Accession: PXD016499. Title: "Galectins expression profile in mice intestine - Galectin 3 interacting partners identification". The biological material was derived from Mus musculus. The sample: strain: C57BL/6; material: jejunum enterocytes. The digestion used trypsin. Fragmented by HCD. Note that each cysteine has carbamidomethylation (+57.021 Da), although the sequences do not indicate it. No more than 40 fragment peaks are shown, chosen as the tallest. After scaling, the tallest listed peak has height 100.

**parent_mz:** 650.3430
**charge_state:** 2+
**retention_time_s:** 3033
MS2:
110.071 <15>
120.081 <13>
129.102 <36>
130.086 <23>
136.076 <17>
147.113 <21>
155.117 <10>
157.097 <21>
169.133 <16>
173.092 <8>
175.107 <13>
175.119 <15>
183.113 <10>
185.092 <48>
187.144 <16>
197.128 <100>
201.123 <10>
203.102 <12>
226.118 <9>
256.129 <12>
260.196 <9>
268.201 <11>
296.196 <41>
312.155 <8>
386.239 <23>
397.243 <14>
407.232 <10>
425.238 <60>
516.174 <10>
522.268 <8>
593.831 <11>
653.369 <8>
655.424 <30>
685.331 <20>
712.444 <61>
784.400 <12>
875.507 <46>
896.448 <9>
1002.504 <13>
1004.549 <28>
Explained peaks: 129.102 y1-18, 130.086 y1-17, 147.113 y1, 157.097 a2, 185.092 b2, 201.123 y2-17, 386.239 y4, 425.238 VVEP internal, 1002.504 y10
Rank 1: [Acetyl]-AAISDSVVEPAAK
Posterior probability: 0.40
Alternative assignments: none
Neutral mass: 1298.671 Da